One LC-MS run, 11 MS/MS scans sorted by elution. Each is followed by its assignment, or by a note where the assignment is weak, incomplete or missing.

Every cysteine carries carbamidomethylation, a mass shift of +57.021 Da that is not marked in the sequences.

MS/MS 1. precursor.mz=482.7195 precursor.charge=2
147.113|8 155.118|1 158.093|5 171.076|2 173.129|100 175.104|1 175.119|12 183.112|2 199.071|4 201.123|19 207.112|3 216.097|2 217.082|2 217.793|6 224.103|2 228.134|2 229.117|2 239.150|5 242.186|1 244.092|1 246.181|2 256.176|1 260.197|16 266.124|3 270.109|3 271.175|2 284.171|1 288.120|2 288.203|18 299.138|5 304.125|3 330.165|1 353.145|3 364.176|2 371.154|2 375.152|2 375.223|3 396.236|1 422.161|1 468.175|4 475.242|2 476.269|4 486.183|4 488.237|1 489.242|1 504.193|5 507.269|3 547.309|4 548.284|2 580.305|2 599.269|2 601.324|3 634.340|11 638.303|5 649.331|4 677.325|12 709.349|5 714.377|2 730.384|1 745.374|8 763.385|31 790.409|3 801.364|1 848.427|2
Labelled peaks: -
Proposed peptides: no confident match
Neutral mass: 963.424 Da

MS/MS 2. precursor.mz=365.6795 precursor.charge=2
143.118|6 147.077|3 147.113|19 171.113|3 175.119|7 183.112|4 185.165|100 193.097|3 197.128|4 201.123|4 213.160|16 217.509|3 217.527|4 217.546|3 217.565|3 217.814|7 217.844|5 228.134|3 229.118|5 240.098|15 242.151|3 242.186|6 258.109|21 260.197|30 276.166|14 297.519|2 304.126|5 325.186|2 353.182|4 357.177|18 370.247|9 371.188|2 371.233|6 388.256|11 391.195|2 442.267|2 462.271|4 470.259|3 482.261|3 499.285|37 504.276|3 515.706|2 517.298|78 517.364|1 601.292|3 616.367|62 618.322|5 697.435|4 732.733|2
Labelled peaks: -
Proposed peptides: not identified
Neutral mass: 729.344 Da

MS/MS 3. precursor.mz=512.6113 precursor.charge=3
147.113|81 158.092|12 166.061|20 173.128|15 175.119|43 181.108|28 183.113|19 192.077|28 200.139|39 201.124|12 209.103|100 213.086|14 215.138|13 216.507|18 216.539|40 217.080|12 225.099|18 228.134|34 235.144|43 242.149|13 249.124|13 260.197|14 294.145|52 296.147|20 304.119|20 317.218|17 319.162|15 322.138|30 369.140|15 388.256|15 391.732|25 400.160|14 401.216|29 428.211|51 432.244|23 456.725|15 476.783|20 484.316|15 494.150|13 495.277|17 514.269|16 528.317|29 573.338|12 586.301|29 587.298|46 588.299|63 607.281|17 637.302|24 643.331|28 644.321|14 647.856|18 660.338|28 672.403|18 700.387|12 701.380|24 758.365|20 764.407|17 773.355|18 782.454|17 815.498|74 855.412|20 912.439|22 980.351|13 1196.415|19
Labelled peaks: [(147.113, "y1"), (260.197, "y2"), (388.256, "y3"), (432.244, "y12+++"), (573.338, "y5"), (647.856, "y12++"), (672.403, "y6")]
Proposed peptides: {"GSPPTSSHIVQGQIK": "70%", "anything else": "30%"}
Neutral mass: 1534.812 Da
Another precursor seems to contribute: LGPDDPNVAK/2 at m/z 513.27, with y3 317.218, y5 528.317, y7 758.365, y9 912.439

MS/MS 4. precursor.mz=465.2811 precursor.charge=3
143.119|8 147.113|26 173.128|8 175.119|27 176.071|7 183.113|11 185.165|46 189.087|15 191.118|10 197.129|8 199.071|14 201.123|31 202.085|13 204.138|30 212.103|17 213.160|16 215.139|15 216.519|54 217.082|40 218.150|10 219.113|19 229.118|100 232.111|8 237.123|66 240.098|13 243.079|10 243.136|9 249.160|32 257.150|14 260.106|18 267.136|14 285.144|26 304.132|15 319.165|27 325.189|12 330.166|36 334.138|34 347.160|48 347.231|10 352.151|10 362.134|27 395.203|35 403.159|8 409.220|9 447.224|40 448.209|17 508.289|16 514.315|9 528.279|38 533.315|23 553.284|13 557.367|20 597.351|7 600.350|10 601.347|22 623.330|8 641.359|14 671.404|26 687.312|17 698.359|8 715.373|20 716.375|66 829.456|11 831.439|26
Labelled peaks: -
Proposed peptides: no reliable match
Neutral mass: 1392.821 Da

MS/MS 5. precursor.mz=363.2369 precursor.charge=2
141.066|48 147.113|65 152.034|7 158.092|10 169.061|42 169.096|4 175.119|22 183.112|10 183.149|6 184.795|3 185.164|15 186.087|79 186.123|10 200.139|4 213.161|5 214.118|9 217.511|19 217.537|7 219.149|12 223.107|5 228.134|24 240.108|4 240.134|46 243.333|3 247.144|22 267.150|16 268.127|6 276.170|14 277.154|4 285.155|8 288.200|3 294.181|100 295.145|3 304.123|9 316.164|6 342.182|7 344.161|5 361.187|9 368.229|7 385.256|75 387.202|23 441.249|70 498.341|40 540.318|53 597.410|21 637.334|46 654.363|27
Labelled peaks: [(158.092, "y1-NH3"), (175.119, "y1"), (200.139, "a3"), (228.134, "b3"), (288.200, "y2"), (368.229, "y3-NH3"), (385.256, "y3"), (498.341, "y4"), (597.410, "y5")]
Proposed peptides: {"GAVLPIR": "85%", "anything else": "15%"}
Calculated mass: 724.4596 Da; Backbone bonds with an ion: 5 of 6; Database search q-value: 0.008; Neutral mass: 724.459 Da

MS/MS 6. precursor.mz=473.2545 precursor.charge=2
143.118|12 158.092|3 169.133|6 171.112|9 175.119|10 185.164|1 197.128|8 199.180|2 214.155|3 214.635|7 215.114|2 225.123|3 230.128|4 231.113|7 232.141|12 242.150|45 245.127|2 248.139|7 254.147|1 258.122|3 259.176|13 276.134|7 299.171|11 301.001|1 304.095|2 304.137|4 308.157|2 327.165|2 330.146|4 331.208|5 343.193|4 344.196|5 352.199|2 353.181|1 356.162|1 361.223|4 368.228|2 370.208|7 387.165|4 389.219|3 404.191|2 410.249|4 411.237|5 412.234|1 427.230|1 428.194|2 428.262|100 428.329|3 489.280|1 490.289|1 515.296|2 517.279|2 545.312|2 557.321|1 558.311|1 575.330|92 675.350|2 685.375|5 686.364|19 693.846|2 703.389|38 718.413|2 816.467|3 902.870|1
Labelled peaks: [(143.118, "a2"), (158.092, "y1-NH3"), (171.112, "b2"), (175.119, "y1"), (214.155, "a3"), (215.114, "y2-NH3"), (232.141, "y2"), (242.150, "b3"), (299.171, "b4"), (352.199, "b5-H2O"), (370.208, "b5")]
Proposed peptides: {"GLAGAMGRGR": "60%", "anything else": "40%"}
Neutral mass: 944.494 Da

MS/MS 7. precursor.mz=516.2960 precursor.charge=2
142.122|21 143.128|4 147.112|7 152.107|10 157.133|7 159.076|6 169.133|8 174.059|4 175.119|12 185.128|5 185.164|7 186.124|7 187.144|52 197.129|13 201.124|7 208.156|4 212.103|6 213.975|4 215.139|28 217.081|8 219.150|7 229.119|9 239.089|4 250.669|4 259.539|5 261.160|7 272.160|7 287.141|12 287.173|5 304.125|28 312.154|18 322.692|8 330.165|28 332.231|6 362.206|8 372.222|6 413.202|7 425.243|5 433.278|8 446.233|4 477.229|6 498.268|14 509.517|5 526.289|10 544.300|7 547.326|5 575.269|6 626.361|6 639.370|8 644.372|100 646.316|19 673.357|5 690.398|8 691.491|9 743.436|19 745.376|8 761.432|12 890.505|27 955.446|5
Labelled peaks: -
Proposed peptides: unidentified
Neutral mass: 1030.577 Da
Seems to contain ions of: LTLDTIFVPNTGKK/3 at m/z 516.30, with y1 147.112, b2 215.139, y3 332.231, y4 433.278, b5 544.300, y6 644.372, y8 890.505

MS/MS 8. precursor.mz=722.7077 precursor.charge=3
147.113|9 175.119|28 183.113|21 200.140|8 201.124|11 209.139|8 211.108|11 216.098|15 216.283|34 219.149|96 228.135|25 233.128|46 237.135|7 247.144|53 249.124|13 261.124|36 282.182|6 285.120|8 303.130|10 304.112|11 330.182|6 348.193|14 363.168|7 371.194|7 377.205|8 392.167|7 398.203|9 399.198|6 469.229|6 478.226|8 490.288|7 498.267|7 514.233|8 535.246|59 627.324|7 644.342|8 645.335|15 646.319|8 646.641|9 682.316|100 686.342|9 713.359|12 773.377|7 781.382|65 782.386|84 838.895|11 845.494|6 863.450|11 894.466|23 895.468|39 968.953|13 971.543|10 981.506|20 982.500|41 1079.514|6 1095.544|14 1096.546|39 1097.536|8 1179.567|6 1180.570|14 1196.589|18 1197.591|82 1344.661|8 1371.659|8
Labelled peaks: -
Proposed peptides: unassigned
Neutral mass: 2165.101 Da
Seems to contain ions of: VFTNSLVFGTSDR/2 at m/z 721.87, with y1 175.119, b2 247.144, b3 348.193, y4 478.226, y5 535.246, y6 682.316, y7 781.382, y8 894.466, y9 981.506, y10 1095.544, y11 1196.589

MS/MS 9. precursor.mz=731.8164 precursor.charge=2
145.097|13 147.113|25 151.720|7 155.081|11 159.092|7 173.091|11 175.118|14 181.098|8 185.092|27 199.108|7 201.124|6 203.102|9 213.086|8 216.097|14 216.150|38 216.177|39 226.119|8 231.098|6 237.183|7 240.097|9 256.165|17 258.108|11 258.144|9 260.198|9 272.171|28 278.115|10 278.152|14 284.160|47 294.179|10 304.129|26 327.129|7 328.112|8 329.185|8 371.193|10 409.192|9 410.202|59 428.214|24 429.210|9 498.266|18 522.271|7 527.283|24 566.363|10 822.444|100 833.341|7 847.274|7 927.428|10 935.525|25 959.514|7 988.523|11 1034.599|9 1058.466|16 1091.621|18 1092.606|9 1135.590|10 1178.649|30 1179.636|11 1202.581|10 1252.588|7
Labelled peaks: [(147.113, "y1"), (258.108, "b3-H2O"), (278.152, "y2"), (409.192, "y3"), (522.271, "y4"), (927.428, "y7"), (1058.466, "y8")]
Proposed peptides: {"SSTEMEEFLMMK": "90%"}
Calculated mass: 1461.6190 Da; Backbone bonds with an ion: 6 of 11; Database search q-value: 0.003; Neutral mass: 1461.618 Da

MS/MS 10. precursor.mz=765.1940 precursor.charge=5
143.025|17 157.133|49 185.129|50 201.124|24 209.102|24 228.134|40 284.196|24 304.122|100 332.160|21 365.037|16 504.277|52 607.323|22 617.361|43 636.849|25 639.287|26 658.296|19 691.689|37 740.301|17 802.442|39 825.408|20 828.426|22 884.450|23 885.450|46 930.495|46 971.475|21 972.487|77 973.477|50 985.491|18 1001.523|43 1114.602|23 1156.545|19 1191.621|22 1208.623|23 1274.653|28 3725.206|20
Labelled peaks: -
Proposed peptides: no reliable match
Neutral mass: 3820.934 Da

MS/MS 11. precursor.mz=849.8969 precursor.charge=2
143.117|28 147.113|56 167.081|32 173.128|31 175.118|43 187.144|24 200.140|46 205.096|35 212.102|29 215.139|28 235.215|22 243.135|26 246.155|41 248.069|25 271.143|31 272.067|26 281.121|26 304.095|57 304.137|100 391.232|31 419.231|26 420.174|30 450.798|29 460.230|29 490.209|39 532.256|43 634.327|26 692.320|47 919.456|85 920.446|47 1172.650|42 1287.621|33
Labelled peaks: -
Proposed peptides: none found
Neutral mass: 1697.779 Da

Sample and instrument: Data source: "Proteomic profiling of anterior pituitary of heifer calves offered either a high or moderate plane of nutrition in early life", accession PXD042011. The sample derives from Bos taurus. The study asks how an enhanced plane of nutrition in early life affects the anterior pituitary proteome of heifer calves. Calves were fed a high or moderate plane of nutrition from 3 to 21 weeks of age. Anterior pituitary tissue was then harvested for label-free proteomics. Frozen pituitary tissue was bead-homogenised and the protein extracted, then digested with the PreOmics iST kit. Label-free LC-MS/MS used an M-Class UPLC coupled to a Q Exactive HF-X in random order. Proteins were quantified with MaxQuant. Sample details: material: anterior pituitary; treatment: high plane of nutrition; time: 21 weeks of age. Proteins were digested with trypsin. Ions fragmented via HCD.